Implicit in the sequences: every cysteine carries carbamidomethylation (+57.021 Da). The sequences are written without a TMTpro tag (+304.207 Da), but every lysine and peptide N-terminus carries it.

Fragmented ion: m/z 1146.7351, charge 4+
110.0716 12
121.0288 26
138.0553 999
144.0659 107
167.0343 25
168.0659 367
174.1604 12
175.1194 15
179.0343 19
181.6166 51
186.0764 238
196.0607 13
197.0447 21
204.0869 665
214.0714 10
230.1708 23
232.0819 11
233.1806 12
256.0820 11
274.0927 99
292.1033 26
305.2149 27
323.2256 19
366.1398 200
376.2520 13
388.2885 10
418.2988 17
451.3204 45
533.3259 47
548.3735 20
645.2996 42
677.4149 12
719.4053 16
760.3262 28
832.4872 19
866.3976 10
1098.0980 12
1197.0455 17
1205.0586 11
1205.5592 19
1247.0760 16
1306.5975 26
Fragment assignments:
y1 +R	175.1194
y5	645.2996
y6 +D	760.3262
b1 +L	418.2988
b2 +D	533.3259
b3 +W	719.4053
b4 +L	832.4872
ox HexNAc fragment	138.0553
ox HexNAc fragment	144.0659
ox HexNAc-2H2O	168.0659
ox HexNAc-H2O	186.0764
ox HexNAc	204.0869
ox HexHexNAc	366.1398
Y0^2	1205.0586
Y1^2	1306.5975
intact tag	305.2149
Y0^2 M+1	1205.5592
Call: LDWLGNCSGLNDDSYGYR carrying about 2175 Da of N-glycan of unsettled composition
Confidence: good
Measured neutral mass: 4582.911 Da

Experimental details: The sample comes from Mus musculus. Sample details: strain: C57BL/6J; material: substantia nigra; extract: phosphopeptide enrichment (Fe-NTA); method: TMTpro multiplex, Orbitrap LC-MS/MS; mixed conditions: alpha-synuclein monomer or preformed fibril injection, normoxia (21% oxygen) or hypoxia (11% oxygen). Digestion: trypsin. Peptide fragmentation: HCD.